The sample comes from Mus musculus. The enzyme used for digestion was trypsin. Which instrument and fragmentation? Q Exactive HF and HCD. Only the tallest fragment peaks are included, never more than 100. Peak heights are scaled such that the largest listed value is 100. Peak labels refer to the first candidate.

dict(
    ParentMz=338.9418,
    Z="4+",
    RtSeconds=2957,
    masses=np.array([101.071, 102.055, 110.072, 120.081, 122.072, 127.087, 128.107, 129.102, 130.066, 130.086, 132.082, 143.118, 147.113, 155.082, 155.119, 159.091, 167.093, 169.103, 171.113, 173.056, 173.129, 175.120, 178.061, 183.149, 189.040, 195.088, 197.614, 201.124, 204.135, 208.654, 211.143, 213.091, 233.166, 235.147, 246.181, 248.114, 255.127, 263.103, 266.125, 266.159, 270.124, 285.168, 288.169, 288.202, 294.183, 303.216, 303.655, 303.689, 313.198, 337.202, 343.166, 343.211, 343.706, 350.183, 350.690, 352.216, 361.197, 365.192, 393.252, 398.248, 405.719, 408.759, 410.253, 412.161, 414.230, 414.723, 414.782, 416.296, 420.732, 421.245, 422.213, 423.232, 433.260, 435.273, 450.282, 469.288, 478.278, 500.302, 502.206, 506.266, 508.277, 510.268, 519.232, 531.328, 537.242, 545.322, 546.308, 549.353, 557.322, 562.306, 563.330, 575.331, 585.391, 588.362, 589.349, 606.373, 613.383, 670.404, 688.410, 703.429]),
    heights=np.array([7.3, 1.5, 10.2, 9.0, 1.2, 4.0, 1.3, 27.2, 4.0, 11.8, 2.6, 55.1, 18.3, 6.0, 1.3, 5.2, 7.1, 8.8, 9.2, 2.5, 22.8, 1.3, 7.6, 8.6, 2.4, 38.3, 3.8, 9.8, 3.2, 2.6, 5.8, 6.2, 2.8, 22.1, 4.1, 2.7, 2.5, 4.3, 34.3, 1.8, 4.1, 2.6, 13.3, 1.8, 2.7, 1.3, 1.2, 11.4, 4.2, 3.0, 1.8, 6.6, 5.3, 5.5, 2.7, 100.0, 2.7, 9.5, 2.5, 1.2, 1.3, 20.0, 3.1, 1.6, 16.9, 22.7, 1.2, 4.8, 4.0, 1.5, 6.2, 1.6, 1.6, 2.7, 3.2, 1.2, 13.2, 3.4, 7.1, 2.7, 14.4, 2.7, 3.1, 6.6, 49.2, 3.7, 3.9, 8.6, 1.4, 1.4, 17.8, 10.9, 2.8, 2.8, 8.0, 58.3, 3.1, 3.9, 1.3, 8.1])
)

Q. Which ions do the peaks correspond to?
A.
147.113 → y1
294.183 → y2
450.282 → y3
549.353 → y4
606.373 → y5
303.689 → y5++
703.429 → y6
352.216 → y6++
235.147 → y6+++
408.759 → y7++
195.088 → b2
266.125 → b3
365.192 → b4
422.213 → b5
537.242 → b6
129.102 → y1-H2O
130.086 → y1-NH3
433.260 → y3-NH3
589.349 → y5-NH3
343.706 → y6-NH3++
248.114 → b3-H2O
519.232 → b6-H2O
167.093 → a2
127.087 → internal-PG-CO
143.118 → internal-AV-CO
155.082 → internal-PG
171.113 → internal-AV
173.056 → internal-GD
183.149 → internal-IP-CO
211.143 → internal-IP
313.198 → internal-GVR
410.253 → internal-PGVR
557.322 → internal-PGVRF
110.072 → Imm-H
120.081 → Imm-F

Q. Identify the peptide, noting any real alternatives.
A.
* GHAVGDIPGVRFK [99%]